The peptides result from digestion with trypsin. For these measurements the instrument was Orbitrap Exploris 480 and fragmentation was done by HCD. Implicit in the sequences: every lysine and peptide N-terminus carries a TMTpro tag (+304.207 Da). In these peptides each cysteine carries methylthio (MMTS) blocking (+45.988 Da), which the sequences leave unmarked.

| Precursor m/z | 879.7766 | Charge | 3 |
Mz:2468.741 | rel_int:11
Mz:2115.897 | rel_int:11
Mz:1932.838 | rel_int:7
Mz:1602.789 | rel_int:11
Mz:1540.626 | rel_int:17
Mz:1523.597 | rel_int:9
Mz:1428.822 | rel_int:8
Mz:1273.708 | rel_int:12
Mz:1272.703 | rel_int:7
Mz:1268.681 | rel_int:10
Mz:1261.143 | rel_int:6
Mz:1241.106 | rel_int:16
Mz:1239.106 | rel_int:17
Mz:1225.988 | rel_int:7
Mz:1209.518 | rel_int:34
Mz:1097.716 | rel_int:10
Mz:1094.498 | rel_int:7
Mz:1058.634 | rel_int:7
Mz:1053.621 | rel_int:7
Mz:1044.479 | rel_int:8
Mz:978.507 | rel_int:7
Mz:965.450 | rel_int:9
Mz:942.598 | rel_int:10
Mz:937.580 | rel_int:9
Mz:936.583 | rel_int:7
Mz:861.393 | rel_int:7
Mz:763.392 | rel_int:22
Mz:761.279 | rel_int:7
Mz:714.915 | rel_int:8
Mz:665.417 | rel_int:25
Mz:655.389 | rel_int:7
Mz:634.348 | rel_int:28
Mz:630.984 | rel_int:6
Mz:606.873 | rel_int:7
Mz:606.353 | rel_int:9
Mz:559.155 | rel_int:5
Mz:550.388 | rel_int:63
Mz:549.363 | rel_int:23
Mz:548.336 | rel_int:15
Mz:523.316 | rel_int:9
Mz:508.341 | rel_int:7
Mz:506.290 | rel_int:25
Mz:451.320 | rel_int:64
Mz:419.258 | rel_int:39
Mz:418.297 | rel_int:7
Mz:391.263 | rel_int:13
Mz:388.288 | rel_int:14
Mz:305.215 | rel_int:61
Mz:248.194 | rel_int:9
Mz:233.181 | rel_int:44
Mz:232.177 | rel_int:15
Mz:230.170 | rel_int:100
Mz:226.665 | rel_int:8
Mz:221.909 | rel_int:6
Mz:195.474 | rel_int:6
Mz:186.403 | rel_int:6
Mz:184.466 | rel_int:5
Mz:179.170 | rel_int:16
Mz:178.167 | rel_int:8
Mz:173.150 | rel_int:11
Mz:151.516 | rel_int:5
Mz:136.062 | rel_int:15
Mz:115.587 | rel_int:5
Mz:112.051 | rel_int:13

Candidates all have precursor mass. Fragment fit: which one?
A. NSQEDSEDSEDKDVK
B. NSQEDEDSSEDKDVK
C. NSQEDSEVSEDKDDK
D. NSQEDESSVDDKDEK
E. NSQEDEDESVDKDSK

The peptide is NSQEDSEDSEDKDVK (A). Matched b and y ions stand at 17 for A, 15 for B, 7 for C, 6 for D and 5 for E.

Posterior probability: 0.99
Fragment annotation: 451.32 y1; 550.39 y2; 665.42 y3; 1097.72 y4; 549.36 y4++; 606.87 y5++; 1428.82 y7; 714.92 y7++; 419.26 b1; 506.29 b2; 634.35 b3; 763.39 b4; 965.45 b6; 1094.50 b7; 1209.52 b8; 1540.63 b11; 1044.48 b13++; 861.39 b5-NH3; 1523.60 b11-NH3; 391.26 a1; 606.35 a3; 548.34 int(DK); 305.22 cleaved tag